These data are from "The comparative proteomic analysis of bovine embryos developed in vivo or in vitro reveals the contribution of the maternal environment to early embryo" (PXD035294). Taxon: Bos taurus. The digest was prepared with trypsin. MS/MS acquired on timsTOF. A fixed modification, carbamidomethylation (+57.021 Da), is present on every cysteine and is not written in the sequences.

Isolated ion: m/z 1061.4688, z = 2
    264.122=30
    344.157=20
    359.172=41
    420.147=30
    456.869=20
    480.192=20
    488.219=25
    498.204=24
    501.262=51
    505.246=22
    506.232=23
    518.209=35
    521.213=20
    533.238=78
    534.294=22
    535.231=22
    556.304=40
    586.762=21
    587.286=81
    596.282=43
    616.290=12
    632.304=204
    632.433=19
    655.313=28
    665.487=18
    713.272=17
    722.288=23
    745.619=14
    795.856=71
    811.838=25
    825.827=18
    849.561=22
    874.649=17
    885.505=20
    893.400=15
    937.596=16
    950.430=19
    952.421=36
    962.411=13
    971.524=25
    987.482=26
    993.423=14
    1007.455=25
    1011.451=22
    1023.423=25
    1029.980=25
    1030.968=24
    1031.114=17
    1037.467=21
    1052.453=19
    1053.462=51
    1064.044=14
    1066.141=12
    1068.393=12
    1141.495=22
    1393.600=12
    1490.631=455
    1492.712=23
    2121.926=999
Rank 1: SSNMLVPYDYSSVM[Oxidation]HYGR - probable
Molecular formula: C92H136N24O30S2
Calculated mass: 2120.9296 Da
Precursor error: -3.1 ppm
Explained intensity: 62%
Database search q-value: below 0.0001
Source protein: Metalloendopeptidase (ASTL, A0AAA9SZV8)
Species: Bos taurus
Ion assignments: 952.421 y8, 1393.600 y11, 1490.631 y12, 420.147 b4, 533.238 b5, 632.304 b6, 1007.455 b9, 1052.453 precursor-H2O 2+, 2121.926 precursor, 359.172 int NML, 713.272 int PYDYSS